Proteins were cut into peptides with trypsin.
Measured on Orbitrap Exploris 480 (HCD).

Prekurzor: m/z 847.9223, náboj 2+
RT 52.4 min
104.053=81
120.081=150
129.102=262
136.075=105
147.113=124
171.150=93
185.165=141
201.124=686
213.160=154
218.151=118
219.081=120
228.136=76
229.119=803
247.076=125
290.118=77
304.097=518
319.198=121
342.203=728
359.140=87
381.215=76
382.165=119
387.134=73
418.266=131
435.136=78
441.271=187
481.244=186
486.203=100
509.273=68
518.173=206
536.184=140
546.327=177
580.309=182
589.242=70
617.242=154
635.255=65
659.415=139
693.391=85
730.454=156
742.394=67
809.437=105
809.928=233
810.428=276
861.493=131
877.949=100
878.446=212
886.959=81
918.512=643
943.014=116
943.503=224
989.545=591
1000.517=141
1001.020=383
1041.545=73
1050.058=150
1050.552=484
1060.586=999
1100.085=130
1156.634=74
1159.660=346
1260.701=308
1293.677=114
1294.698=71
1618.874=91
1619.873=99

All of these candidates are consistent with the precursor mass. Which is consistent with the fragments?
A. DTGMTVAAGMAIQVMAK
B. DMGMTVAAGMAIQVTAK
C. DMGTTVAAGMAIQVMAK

DMGMTVAAGMAIQVTAK (B).

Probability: 99%
Peak labels: 1060.586 [y11]; 201.124 [y2-NH3]; 918.512 [y9]; 989.545 [y10]; 304.097 [b3]; 1159.660 [y12]; 1260.701 [y13]; 129.102 [y1-H2O]; 518.173 [b5-H2O]; 546.327 [y5]; 730.454 [y7]; 617.242 [b6-H2O]; 536.184 [b5]; 659.415 [y6]; 418.266 [y4]; 861.493 [y8]; 247.076 [b2]; 147.113 [y1]; 319.198 [y3]; 219.081 [a2]; 218.151 [y2]; 104.053 [Imm-M]; 435.136 [b4]; 290.118 [internal GMT]; 228.136 [internal QV]; 635.255 [b6]